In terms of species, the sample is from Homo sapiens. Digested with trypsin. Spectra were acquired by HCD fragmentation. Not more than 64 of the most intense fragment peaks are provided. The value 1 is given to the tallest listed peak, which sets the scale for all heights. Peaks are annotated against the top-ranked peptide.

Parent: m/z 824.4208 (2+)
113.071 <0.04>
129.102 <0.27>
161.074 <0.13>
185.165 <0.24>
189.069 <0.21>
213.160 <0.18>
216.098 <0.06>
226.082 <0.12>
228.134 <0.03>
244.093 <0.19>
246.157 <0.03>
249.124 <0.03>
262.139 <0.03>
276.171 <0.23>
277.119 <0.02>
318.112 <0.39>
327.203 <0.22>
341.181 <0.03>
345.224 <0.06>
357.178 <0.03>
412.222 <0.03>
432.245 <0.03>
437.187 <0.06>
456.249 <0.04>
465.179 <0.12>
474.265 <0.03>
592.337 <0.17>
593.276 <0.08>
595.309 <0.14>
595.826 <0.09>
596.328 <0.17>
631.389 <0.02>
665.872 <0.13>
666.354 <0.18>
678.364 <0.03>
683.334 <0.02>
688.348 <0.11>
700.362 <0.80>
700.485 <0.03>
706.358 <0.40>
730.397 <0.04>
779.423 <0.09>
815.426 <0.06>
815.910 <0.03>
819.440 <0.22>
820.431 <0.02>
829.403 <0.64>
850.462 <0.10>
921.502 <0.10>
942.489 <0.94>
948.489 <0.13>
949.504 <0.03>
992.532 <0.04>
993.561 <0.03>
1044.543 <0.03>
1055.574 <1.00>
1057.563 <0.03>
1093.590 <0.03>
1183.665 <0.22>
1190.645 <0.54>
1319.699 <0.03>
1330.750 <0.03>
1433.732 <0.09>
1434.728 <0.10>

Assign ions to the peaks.
y2 246.157 | y3 345.224 | y4 474.265 | y6 700.362 | y7 829.403 | y8 942.489 | y9 1055.574 | y10 1183.665 | y10++ 592.337 | y11++ 665.872 | y12++ 730.397 | b2 189.069 | b3 318.112 | b4 465.179 | b5 593.276 | b6 706.358 | b7 819.440 | b8 948.489 | y6-NH3 683.334 | b6-H2O 688.348 | a2 161.074 | a4 437.187 | a6 678.364 | prec-H2O++ 815.426 | prec-NH3++ 815.910 | internal EF-CO 249.124 | internal FK 276.171 | internal EF 277.119

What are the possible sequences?
1. GMEFKLIEPEEVAR [99%]

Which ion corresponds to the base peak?
Peak m/z 1055.574 -> y9: the last 9 residues (LIEPEEVAR), charge 1+.

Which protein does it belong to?
ETS translocation variant 4 (ETV4, P43268), residues 366 to 379 (other genes whose proteins hold it: 2).

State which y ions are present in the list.
y2, y3, y4, y6, y7, y8, y9, y10, y11 and y12.